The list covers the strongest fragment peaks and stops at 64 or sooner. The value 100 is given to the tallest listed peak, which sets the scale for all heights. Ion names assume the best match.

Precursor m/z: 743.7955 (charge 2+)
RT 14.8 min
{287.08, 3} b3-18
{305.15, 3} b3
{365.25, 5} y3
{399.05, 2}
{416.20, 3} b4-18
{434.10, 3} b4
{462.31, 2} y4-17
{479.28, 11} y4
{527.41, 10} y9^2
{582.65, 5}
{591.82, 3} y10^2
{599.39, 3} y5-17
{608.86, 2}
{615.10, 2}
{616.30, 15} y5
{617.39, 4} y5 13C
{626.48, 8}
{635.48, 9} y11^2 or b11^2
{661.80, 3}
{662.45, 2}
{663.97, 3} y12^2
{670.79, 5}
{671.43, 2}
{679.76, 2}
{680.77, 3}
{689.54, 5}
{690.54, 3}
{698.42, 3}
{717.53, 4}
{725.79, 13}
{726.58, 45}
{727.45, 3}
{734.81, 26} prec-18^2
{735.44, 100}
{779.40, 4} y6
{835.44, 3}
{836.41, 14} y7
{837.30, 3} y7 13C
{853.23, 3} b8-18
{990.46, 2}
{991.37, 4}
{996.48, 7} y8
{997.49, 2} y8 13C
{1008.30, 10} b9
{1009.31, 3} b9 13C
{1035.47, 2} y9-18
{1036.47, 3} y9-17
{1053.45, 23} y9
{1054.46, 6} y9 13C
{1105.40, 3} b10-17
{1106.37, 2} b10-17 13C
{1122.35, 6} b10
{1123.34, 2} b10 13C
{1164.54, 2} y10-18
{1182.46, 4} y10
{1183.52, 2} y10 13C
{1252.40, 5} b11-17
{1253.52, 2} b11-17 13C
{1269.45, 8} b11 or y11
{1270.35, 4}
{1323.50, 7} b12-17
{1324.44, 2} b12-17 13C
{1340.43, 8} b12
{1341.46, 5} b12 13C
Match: C(cam)GSEGC(cam)GYHNFAK
Assignment confidence: 0.99
Molecular formula: C61H87N19O21S2
Precursor error: -0.1 ppm
Share of listed intensity explained: 52%
Bond coverage: 10 of 12
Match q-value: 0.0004
Protein: RNA-binding protein involved in heterochromatin assembly dri1 (dri1, O13801)
Position in protein: 443-455
Precursor neutral mass: 1485.576 Da

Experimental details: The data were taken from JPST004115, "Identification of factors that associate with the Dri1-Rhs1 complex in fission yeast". organism=Schizosaccharomyces pombe. Sample conditions: treatment: Dri1-Rhs1 complex pull-down. The protease here was trypsin. Spectra from LTQ Orbitrap. Low-resolution MS/MS; allow 0.5 m/z on fragment masses.